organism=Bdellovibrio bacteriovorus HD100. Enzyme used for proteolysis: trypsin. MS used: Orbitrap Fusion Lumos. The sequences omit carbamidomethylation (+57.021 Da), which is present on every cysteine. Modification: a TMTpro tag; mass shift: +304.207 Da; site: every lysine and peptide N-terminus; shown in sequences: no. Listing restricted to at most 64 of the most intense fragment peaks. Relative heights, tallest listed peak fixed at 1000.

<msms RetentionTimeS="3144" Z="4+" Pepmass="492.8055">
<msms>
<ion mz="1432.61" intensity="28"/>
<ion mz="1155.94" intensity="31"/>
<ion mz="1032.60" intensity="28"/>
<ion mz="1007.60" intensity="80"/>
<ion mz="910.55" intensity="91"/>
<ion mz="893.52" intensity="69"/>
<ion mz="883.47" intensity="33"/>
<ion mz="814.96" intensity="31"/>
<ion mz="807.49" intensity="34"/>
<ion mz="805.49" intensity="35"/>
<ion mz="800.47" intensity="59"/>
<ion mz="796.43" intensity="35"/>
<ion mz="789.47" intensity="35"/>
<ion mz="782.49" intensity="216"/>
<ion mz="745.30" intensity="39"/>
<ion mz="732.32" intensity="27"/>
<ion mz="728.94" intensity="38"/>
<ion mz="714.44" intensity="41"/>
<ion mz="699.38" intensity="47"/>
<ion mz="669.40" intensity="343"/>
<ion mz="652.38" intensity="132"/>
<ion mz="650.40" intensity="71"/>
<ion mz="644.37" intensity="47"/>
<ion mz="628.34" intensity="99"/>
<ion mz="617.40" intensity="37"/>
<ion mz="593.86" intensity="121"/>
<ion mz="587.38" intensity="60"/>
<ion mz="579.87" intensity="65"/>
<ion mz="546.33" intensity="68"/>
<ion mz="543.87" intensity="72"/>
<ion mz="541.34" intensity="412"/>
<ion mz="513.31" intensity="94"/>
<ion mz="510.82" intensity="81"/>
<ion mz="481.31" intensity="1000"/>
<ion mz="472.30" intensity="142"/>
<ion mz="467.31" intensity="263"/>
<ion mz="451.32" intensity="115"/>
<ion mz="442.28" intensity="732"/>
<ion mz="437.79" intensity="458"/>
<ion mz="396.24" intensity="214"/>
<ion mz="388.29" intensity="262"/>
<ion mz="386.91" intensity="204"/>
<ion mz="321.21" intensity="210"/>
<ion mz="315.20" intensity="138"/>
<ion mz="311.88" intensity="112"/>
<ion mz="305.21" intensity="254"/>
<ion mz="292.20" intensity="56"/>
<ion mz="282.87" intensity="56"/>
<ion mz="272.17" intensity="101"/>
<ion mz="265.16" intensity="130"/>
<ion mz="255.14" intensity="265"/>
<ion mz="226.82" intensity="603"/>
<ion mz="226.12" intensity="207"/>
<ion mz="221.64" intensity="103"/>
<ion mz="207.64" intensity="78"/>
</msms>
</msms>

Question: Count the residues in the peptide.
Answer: Residue count: 12.

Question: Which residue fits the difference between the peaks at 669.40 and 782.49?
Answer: The residue matching the gap of 113.09 is leucine or isoleucine (L/I), residue mass 113.08.

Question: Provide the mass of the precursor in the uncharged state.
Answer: By the relation M = (m/z − 1.00728) × 4, M is 1967.193 Da.

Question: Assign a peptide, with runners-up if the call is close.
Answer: HSKPQLQVGLPR
Match probability: 0.99

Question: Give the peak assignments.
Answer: 481.31 -> b3++, 442.28 -> b1, 541.34 -> y5, 669.40 -> y6, 255.14 -> y2-NH3, 305.21 -> intact tag, 782.49 -> y7, 396.24 -> b5+++, 321.21 -> b3+++, 226.12 -> int PQ, 472.30 -> b3-H2O++, 652.38 -> y6-NH3, 265.16 -> b2++, 593.86 -> b5++, 221.64 -> b1++, 272.17 -> y2, 910.55 -> y8, 1007.60 -> y9, 650.40 -> b6++, 893.52 -> y8-NH3, 714.44 -> b7++, 617.40 -> int SKP